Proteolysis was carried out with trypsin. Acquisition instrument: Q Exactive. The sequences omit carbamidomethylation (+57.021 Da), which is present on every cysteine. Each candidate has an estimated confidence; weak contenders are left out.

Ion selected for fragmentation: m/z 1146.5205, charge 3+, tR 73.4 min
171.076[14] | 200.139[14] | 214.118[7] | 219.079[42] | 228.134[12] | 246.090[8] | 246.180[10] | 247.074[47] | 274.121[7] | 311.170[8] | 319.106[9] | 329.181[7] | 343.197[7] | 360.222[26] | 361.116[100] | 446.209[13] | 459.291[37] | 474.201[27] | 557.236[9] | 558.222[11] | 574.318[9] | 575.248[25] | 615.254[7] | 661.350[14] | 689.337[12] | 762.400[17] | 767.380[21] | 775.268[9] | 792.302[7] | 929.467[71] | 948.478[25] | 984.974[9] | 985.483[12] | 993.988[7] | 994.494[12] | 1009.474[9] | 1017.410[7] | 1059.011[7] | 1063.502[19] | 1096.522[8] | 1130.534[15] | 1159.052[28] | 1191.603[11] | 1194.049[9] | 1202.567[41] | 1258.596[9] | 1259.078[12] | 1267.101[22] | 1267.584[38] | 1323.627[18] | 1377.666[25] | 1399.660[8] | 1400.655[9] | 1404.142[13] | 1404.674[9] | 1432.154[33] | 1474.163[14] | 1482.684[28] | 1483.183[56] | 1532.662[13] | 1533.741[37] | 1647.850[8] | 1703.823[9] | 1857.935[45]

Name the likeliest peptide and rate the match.
1. DMNLTGCLESGGSEEPGGIGVGEKDWTSDVNVK (99%)

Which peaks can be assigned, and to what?
- int(NL-CO), 200.139
- int(VN), 214.118
- a2, 219.079
- int(NL), 228.134
- int(MN), 246.090
- y2, 246.180
- b2, 247.074
- int(CL), 274.121
- int(NLT-H2O), 311.170
- int(TGC), 319.106
- int(NLT), 329.181
- y3-NH3, 343.197
- y3, 360.222
- b3, 361.116
- a4, 446.209
- y4, 459.291
- b4, 474.201
- b5-H2O, 557.236
- b5-NH3, 558.222
- y5, 574.318
- b5, 575.248
- y6, 661.350
- y12++, 689.337
- y7, 762.400
- y14++, 767.380
- b7-NH3, 775.268
- b7, 792.302
- y18++, 929.467
- y8, 948.478
- y19-H2O++, 984.974
- y19-NH3++, 985.483
- y19++, 993.988
- y19++ isotope, 994.494
- b9-NH3, 1017.410
- y9, 1063.502
- y22++, 1130.534
- y23++, 1159.052
- y10, 1191.603
- y24-NH3++, 1194.049
- y24++, 1202.567
- y25++, 1267.101
- y26++, 1323.627
- y12, 1377.666
- y28++, 1432.154
- y29-NH3++, 1474.163
- y29++, 1482.684
- y29++ isotope, 1483.183
- y14, 1533.741
- y18, 1857.935

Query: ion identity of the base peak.
The m/z 361.116 peak is b3, meaning the first 3 residues (DMN), charge 1+.

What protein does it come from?
182 kDa tankyrase-1-binding protein (TNKS1BP1, Q9C0C2), residues 1202 to 1234.

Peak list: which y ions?
y2, y3, y4, y5, y6, y7, y8, y9, y10, y12, y14, y18, y19, y22, y23, y24, y25, y26, y28 and y29.

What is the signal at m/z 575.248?
Peak m/z 575.248 -> b5: the first 5 residues (DMNLT), charge 1+.